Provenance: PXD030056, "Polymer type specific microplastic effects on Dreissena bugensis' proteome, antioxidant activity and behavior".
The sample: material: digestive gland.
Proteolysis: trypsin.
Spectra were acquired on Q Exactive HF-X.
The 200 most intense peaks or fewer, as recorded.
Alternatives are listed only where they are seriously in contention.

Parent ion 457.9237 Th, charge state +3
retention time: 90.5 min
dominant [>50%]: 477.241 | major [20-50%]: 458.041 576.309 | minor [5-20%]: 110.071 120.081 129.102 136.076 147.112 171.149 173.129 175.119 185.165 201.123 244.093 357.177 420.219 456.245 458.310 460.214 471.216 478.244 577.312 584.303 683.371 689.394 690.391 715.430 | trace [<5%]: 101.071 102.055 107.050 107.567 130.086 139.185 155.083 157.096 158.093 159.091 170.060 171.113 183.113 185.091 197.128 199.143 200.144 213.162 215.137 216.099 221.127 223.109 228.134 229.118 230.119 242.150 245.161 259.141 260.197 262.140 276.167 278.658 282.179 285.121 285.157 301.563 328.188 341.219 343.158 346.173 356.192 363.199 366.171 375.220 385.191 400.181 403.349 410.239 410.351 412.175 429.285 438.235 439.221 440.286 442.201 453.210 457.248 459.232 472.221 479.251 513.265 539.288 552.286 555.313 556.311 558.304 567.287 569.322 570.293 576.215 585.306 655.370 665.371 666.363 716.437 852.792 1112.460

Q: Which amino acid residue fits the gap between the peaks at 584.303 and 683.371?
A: The distance between the peaks is 99.068, which fits the residue mass of valine (V), 99.068.

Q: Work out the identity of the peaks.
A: y1 (175.119) | y2 (276.167) | y3 (363.199) | y4 (420.219) | y5 (477.241) | y6 (576.309) | y7 (689.394) | b3 (228.134) | b4 (356.192) | b5 (471.216) | b6 (584.303) | b7 (683.371) | y1-17 (158.093) | y2-17 (259.141) | y3-17 (346.173) | y5-17 (460.214) | y6-18 (558.304) | b5-18 (453.210) | a2 (101.071) | a6 (556.311) | int GV-28 (129.102) | int GV (157.096) | int IV-28 (185.165) | int DI-28 (201.123) | int IV (213.162) | int QD-28 (216.099) | int DI (229.118) | int QD (244.093) | int GVQ (285.157) | int DIV (328.188) | int VQD (343.158) | int QDI (357.177) | int GVQD (400.181) | int VQDI (456.245) | b5 iso1 (472.221) | y5 iso1 (478.244) | y5 iso2 (479.251) | y6 iso1 (577.312) | b6 iso1 (585.306)

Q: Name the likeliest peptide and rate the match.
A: AGVQDIVLVGGSTR [99%]

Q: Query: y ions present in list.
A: y1, y2, y3, y4, y5, y6 and y7.